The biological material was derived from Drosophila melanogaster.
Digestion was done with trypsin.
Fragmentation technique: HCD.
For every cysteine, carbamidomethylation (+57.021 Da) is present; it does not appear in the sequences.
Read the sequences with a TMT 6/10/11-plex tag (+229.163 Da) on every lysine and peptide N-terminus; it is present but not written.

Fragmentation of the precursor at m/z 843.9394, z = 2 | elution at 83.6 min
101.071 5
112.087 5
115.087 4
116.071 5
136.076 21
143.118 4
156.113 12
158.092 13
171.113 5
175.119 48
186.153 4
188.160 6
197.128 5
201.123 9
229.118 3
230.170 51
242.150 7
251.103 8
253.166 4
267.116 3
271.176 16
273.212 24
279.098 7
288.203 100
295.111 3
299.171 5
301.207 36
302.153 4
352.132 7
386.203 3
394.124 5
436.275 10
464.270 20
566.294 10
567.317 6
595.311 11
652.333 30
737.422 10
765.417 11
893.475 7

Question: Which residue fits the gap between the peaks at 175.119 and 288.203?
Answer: Measured gap 113.084 versus residue mass 113.084: a match to leucine or isoleucine (L/I).

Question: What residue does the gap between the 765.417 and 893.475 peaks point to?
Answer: The interval measures 128.058 and matches glutamine (Q), residue mass 128.059.

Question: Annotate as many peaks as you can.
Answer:
288.203,y2
230.170,cleaved tag
175.119,y1
301.207,b1
652.333,b4
273.212,a1
136.076,immonium Y
464.270,b2
271.176,y2-NH3
158.092,y1-NH3
595.311,b3
765.417,b5
436.275,a2
737.422,a5
566.294,y4
201.123,int ID-CO
251.103,int DY-CO
893.475,b6
352.132,int YMG
279.098,int DY
242.150,int LQ
567.317,a3
394.124,int DYD
112.087,immonium R-NH3
299.171,int GLQ
101.071,immonium Q
171.113,int GL
143.118,int GL-CO
302.153,int MGL
295.111,int YM
386.203,y3-NH3
229.118,int ID
267.116,int YM-CO

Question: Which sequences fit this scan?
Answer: AYMGLQIDYDLR
Assignment confidence: 99%